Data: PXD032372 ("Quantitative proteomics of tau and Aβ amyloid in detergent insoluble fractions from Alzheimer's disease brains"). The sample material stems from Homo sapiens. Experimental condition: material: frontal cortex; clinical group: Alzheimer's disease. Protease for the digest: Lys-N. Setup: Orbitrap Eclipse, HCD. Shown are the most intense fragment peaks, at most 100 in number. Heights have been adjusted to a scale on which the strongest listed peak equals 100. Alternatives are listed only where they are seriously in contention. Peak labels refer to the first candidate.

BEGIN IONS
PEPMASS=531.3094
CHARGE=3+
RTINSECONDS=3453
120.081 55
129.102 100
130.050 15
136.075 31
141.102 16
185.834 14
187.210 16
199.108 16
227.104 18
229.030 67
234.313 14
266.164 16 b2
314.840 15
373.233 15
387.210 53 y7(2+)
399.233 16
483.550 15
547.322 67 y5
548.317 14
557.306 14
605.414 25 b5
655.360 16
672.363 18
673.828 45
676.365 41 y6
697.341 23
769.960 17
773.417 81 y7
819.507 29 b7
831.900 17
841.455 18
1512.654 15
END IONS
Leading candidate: KHLLLVDPEGTIRT [90%]
Modified residues: none; Matched intensity: 33%; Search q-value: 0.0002; Protein's organism: Homo sapiens; Measured neutral mass: 1590.906 Da; Residues the ladder does not order: K1-H2, V6-D7, G10-T14